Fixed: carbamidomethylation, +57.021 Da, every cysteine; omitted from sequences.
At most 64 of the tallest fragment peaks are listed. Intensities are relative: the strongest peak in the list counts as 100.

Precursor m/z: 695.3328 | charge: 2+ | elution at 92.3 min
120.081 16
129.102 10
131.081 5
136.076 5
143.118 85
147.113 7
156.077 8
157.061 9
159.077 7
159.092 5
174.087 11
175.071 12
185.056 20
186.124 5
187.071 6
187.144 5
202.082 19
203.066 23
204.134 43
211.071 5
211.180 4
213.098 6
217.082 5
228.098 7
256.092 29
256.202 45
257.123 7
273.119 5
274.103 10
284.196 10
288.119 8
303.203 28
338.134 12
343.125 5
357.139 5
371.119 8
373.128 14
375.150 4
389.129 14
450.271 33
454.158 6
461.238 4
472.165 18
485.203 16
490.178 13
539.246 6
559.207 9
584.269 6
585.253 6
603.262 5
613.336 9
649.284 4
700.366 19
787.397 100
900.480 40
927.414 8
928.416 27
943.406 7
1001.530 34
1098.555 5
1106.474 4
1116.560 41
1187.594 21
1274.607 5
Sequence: N[Deamidated]SADTISSYFVGK, 0.99
Molecular formula: C61H92N14O23; Theoretical neutral mass: 1388.6460 Da; Share of listed intensity explained: 65%; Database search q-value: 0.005; Measured neutral mass: 1388.651 Da
Identified fragments: {"120.081": "imm F", "129.102": "y1-H2O+", "131.081": "internal-SA-CO", "136.076": "imm Y", "147.113": "y1+", "159.077": "internal-SA", "175.071": "a2+", "185.056": "b2-H2O+", "186.124": "y2-H2O+", "187.071": "internal-AD", "203.066": "b2+", "204.134": "y2+", "217.082": "internal-DT", "256.092": "b3-H2O+", "274.103": "b3+", "288.119": "internal-ADT", "303.203": "y3+", "338.134": "internal-SSY", "371.119": "b4-H2O+", "375.150": "internal-SADT", "389.129": "b4+", "450.271": "y4+", "472.165": "b5-H2O+", "485.203": "internal-SSYF", "490.178": "b5+", "585.253": "b6-H2O+", "603.262": "b6+", "613.336": "y5+", "700.366": "y6+", "787.397": "y7+", "900.480": "y8+", "1001.530": "y9+", "1098.555": "y10-H2O+", "1116.560": "y10+", "1187.594": "y11+"}

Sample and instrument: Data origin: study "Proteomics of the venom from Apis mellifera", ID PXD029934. Biological source: Apis mellifera. Recorded for this sample: material: crude venom. The enzyme used for digestion was trypsin. The spectra were recorded on Q Exactive HF-X.